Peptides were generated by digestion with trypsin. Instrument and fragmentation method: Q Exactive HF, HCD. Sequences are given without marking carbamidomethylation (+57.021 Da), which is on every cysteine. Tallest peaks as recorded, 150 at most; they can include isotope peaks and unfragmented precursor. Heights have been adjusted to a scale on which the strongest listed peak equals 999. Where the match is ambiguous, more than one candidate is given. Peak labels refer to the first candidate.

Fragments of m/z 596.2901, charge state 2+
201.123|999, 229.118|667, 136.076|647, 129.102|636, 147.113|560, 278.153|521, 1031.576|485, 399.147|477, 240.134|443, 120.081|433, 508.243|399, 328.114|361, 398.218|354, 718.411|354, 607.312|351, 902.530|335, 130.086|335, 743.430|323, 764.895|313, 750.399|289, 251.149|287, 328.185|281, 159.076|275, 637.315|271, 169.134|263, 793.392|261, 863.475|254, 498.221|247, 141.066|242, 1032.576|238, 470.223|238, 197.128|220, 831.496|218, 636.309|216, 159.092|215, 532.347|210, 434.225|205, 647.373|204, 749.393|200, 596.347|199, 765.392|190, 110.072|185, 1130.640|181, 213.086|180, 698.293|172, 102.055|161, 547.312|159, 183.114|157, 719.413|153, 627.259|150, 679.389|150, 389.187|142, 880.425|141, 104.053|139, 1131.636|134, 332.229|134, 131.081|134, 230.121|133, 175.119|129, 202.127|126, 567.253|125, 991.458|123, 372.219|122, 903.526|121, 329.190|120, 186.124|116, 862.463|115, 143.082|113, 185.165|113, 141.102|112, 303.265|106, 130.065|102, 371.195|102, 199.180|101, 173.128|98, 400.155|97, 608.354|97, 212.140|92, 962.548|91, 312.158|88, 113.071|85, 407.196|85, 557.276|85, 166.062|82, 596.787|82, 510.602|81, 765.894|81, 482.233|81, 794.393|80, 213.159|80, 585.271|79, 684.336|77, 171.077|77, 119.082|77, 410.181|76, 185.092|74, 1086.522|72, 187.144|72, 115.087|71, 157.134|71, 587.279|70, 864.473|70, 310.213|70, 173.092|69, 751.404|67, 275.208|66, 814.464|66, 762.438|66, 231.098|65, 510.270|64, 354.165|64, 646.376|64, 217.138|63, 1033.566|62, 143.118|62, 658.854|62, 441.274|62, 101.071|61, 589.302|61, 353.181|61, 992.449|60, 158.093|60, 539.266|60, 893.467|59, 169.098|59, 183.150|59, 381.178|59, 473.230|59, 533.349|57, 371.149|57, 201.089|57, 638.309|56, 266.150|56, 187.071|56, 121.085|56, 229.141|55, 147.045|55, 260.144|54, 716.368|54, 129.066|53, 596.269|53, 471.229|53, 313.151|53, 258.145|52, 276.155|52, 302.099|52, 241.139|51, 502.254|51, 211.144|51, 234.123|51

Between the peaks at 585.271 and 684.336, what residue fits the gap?
The residue mass of valine (V) is 99.068, which matches the gap of 99.065.

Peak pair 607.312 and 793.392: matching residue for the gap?
With a residue mass of 186.079, tryptophan (W) matches the gap of 186.080.

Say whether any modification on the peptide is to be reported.
Modified: yes (dehydration on T3).

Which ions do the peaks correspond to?
E immonium = 102.055, M immonium = 104.053, y1-H2O = 129.102, y1-NH3 = 130.086, y1 = 147.113, W immonium = 159.092, a2 = 201.123, a2 M+1 = 202.127, b2 = 229.118, b2 M+1 = 230.121, y2-H2O = 260.144, y2 = 278.153, b3 = 312.158, b4-H2O = 381.178, y3-H2O = 389.187, y3 = 407.196, y8-H2O++ = 473.230, y8++ = 482.233, y4 = 508.243, a5 = 557.276, b5-H2O = 567.253, b5 = 585.271, precursor-H2O++ = 587.279, y5-H2O = 589.302, y5 = 607.312, b6 = 684.336, y6 = 793.392, y6 M+1 = 794.393, y7 = 880.425

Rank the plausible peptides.
DLT(-h2o)SWVTEMK (very likely, 90%)

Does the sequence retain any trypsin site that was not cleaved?
No missed sites.

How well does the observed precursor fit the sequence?
theoretical_mz=596.2894; error=+1.2 ppm.